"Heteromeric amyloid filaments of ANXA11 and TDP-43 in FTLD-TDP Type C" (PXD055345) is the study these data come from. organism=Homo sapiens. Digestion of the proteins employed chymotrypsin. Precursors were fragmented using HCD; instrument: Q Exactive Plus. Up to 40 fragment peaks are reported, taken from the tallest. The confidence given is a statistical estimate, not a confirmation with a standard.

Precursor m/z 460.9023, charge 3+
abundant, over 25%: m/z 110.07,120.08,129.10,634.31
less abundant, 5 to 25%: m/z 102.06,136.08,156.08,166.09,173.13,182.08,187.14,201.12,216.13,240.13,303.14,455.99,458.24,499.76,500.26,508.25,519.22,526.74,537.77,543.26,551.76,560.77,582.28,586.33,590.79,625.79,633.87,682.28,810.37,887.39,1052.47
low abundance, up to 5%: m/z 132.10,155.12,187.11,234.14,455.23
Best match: LSKNQKYSEHF
Confidence: 0.99
Modified residues: none
Calculated monoisotopic mass: 1379.6834 Da
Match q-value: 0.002
Source protein: Myelin-associated oligodendrocyte basic protein (MOBP, Q13875)
Location: 12-22
Neutral mass: 1379.685 Da
Cleavage: one end was not made by the enzyme
Residues the ladder does not order: N4-Q5, S8-E9
Ion assignments: 166.09 -> y1; 303.14 -> y2; 519.22 -> y4; 682.28 -> y5; 810.37 -> y6; 1052.47 -> y8; 526.74 -> y8 2+; 590.79 -> y9 2+; 634.31 -> y10 2+; 201.12 -> b2; 582.28 -> y9-NH3 2+; 625.79 -> y10-NH3 2+; 173.13 -> a2; 455.23 -> p-NH3 3+; 216.13 -> int SK; 102.06 -> imm E; 110.07 -> imm H; 120.08 -> imm F; 136.08 -> imm Y